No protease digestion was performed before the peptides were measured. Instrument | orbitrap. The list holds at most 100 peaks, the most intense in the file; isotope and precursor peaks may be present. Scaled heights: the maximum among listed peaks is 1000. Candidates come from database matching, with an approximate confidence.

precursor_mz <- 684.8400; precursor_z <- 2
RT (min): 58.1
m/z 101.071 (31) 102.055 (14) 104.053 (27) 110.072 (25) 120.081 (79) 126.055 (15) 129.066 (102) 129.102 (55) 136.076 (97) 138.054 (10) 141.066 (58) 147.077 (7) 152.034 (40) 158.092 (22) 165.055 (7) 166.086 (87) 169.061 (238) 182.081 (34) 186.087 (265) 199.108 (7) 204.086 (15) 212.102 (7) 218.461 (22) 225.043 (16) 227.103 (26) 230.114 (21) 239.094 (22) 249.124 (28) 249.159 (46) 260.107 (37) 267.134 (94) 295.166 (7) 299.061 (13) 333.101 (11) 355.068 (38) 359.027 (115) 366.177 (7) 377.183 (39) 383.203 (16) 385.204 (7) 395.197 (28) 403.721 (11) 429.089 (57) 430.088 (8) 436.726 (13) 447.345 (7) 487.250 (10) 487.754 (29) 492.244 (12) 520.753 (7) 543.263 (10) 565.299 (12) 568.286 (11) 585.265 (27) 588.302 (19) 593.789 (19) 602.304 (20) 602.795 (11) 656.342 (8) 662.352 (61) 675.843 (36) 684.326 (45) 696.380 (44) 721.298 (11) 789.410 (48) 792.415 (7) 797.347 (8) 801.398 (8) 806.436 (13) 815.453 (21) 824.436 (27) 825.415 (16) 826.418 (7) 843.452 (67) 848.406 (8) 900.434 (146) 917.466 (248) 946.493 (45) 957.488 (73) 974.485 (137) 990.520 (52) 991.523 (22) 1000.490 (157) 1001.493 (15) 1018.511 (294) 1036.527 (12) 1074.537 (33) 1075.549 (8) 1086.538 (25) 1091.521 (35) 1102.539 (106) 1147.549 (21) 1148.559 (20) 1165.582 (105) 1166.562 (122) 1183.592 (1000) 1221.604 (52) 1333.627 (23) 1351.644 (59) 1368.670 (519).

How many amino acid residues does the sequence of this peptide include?
11 residues.

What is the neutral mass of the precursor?
Computed: 1367.665 Da. Method: (m/z − 1.00728) × 2.

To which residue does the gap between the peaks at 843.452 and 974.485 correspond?
The peaks are 131.033 apart, matching methionine (M) with residue mass 131.040.

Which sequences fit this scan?
- GQPERKFMQTF: firm, 99%

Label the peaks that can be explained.
y1 +F 166.086, y2 +T 267.134, y3 +Q 395.197, y6 +KFM 801.398, y7 +R 957.488, y8 +E 1086.538, y9 +P 1183.592, b2 +GQ 186.087, b5 +PER 568.286, b6 +K 696.380, b7 +F 843.452, b8 +M 974.485, b8++ 487.754, b9 +Q 1102.539, b10++ +T 602.304, y2-H2O 249.124, y3-H2O 377.183, y9-H2O 1165.582, y9-NH3 1166.562, b2-NH3 169.061, b9-NH3++ 543.263, b10-NH3++ 593.789, a2 158.092, a7 815.453, a8 946.493, precursor-H2O++ 675.843, precursor 1368.670, internal PE-CO 199.108, internal QT-H2O 212.102, internal PE 227.103, internal QT 230.114, internal MQ 260.107, internal PER 383.203, internal PERKFM 789.410, Q immonium 101.071, E immonium 102.055, M immonium 104.053, F immonium 120.081

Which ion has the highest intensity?
At m/z 1183.592 the ion is y9, which denotes the last 9 residues (PERKFMQTF), charge 1+.

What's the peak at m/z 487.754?
You are looking at b8++ at m/z 487.754, which corresponds to the first 8 residues (GQPERKFM), charge 2+.

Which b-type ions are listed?
b2, b5, b6, b7, b8, b9 and b10.